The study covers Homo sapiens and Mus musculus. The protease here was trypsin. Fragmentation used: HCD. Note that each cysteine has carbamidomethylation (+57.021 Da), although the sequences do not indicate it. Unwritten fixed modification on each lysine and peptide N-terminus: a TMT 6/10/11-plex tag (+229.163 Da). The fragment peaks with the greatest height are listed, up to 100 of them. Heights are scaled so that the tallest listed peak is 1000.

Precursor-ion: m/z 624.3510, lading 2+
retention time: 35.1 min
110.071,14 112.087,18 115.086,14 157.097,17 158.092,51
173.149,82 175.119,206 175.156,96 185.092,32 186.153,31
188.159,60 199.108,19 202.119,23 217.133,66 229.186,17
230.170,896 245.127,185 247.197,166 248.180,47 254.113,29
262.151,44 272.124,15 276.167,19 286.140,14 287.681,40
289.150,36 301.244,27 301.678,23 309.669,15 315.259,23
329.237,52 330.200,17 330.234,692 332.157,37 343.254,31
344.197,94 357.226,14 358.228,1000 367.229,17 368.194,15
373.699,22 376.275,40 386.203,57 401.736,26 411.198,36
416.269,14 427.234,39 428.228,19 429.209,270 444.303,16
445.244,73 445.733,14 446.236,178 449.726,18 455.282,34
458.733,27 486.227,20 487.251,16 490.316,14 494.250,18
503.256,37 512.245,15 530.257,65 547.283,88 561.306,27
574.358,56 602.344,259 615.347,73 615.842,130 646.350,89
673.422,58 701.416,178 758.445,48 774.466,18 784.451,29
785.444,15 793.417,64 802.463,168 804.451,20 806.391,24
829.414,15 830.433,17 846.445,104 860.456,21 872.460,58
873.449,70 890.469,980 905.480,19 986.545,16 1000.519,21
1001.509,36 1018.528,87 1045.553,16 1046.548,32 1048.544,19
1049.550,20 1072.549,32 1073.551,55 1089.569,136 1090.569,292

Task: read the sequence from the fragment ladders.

Precursor record: m/z 624.3510 | charge 2+ | neutral mass 1246.687 Da.

The y series is read from the C-terminus and starts from water plus a proton (19.018):
y1 175.119: +156.101 = R
y2 262.151: +87.032 = S
y4 446.236: +184.085 = a gap (could be P + S, in either order)
y5 547.283: +101.047 = T
y6 646.350: +99.067 = V
y7 793.417: +147.067 = F
y8 890.469: +97.052 = P
The gap from the last y ion to the whole peptide (MH+) is 357.23, which corresponds to Q with the terminal +229.16

b ladder as read from the N-terminus, with a proton (1.007) as the base:
b1 358.228: +357.221 = Q with the terminal +229.16
b2 455.282: +97.054 = P
b3 602.344: +147.062 = F
b4 701.416: +99.072 = V
b5 802.463: +101.047 = T
b7 986.545: +184.082 = a gap (could be P + S, in either order)
The whole peptide (MH+ - H2O) lies 243.14 above the last b ion, matching a gap (could be R + S, in either order)

Result: QPFVT<184.082>SR, incomplete where a mass is shown.

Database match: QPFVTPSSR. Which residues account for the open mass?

184.082: PS, 184.085 by calculation
The peptide's calculated mass is 1246.687 Da.

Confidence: 99%
Labelled peaks: [(112.09, "Imm-R-NH3"), (157.10, "PS-CO internal"), (158.09, "y1-NH3"), (175.12, "y1"), (185.09, "PS internal"), (199.11, "TP internal"), (230.17, "cleaved tag"), (245.13, "y2-NH3"), (254.11, "PSS-H2O internal"), (262.15, "y2"), (272.12, "PSS internal"), (286.14, "TPS internal"), (330.23, "a1"), (332.16, "y3-NH3"), (344.20, "PFV internal"), (358.23, "b1"), (428.23, "y4-H2O"), (429.21, "y4-NH3"), (445.24, "PFVT internal"), (445.73, "y8++"), (446.24, "y4"), (455.28, "b2"), (530.26, "y5-NH3"), (547.28, "y5"), (574.36, "a3"), (602.34, "b3"), (615.35, "precursor-H2O++"), (615.84, "precursor-NH3++"), (646.35, "y6"), (673.42, "a4"), (701.42, "b4"), (774.47, "a5"), (784.45, "b5-H2O"), (785.44, "b5-NH3"), (793.42, "y7"), (802.46, "b5"), (872.46, "y8-H2O"), (873.45, "y8-NH3"), (890.47, "y8"), (986.55, "b7")]